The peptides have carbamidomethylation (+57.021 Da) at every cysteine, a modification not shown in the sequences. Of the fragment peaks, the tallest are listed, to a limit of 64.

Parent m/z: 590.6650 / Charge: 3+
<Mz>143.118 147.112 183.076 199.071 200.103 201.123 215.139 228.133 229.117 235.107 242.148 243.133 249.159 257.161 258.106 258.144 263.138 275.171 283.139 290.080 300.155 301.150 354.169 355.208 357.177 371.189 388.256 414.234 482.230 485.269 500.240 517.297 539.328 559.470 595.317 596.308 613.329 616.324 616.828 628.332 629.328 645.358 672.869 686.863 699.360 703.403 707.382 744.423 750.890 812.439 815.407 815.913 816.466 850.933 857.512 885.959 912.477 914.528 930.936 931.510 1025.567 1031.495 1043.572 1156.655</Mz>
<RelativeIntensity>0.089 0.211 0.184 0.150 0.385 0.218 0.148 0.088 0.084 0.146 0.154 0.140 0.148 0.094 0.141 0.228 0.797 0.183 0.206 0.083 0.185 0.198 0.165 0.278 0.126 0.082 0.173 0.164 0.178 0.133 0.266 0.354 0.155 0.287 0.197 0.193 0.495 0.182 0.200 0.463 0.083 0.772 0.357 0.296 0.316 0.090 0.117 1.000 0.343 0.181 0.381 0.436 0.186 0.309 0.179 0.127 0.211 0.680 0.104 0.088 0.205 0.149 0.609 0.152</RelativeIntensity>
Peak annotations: y1 +K at 147.112 | y2 +Q at 275.171 | y3 +L at 388.256 | y4 +E at 517.297 | y5 +Q at 645.358 | y6 +V at 744.423 | y7 +L at 857.512 | y8 +G at 914.528 | y9 +E at 1043.572 | y10 +L at 1156.655 | b2 +AQ at 200.103 | b5 +ATQ at 500.240 | b6 +L at 613.329 | b9 +LEG at 912.477 | b10 +L at 1025.567 | y2-H2O at 257.161 | y2-NH3 at 258.144 | y5-NH3 at 628.332 | b2-NH3 at 183.076 | b5-H2O at 482.230 | b6-H2O at 595.317 | b6-NH3 at 596.308 | int. LE-CO at 215.139 | int. VQ at 228.133 | int. QL at 242.148 | int. LE at 243.133 | int. QE at 258.106 | int. QAT-H2O at 283.139 | int. LEG at 300.155 | int. QAT at 301.150 | int. VQE at 357.177 | int. QEL at 371.189 | int. ATQL at 414.234
Call: AQATQLLEGLVQELQK as its M+1 isotope
ID confidence: highly likely, 90%
PTMs: none
Calculated mass: 1767.9731 Da
Share of listed intensity explained: 58%
Protein match: Signal transducer and activator of transcription 5A (STAT5A, P42229)
Protein's organism: Homo sapiens
Measured neutral mass: 1768.973 Da (M+1 peak)
Order taken from the database: A1-Q2, A3-Q5

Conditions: Sample organism: Homo sapiens. For digestion, trypsin was used. Dissociation method: HCD.